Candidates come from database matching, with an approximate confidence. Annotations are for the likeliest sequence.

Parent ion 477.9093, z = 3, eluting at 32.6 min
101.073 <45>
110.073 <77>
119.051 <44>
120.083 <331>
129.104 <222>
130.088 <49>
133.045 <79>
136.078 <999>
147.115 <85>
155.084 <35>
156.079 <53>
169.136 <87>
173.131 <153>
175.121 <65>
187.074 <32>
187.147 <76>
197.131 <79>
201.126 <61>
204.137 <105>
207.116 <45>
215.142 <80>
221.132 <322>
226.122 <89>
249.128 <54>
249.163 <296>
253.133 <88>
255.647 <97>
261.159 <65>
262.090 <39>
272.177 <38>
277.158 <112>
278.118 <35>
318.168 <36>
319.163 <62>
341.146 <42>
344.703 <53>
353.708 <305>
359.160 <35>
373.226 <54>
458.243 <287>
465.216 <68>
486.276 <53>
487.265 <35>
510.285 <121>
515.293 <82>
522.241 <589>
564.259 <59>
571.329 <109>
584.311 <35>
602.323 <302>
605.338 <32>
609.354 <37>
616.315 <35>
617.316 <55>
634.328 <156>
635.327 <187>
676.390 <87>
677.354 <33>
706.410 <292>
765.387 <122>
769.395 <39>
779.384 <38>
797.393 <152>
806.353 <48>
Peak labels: y1 147.12; y2 261.16; y4 465.22; y5 522.24; y6 635.33; y6^2 318.17; b6 634.33; b7 797.39; y1-H2O 129.10; y1-NH3 130.09; y5-CH4SO 458.24; y6-CH4SO 571.33; b6-H2O 616.32; b7-H2O 779.38; a7 769.40; int(GGM(+15.99)) 262.09; int(GETA) 359.16; immonium F 120.08; immonium Y 136.08
Proposed peptides:
1. FKGETAYLGGM(+15.99)NK 99%
Molecular formula: C63H98N16O20S
Theoretical neutral mass: 1430.6864 Da
Precursor error: +13.7 ppm
Matched intensity: 46%
Protein match: 3-hydroxyacyl-[acyl-carrier-protein] dehydratase FabZ (fabZ, A0A2R7ZZH4)
Taxon: Carnobacterium divergens
Neutral mass: 1430.706 Da
Order taken from the database: F1-A6, G10-M11

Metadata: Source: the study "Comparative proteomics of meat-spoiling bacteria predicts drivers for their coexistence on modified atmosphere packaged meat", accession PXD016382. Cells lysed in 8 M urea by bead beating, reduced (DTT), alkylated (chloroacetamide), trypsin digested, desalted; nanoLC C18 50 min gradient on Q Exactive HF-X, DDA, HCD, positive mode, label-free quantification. Sample details: material: bacterial cells; medium: meat simulation medium; time: exponential growth phase. Digest: trypsin. Mass spectrometer Q Exactive HF-X, fragmentation HCD.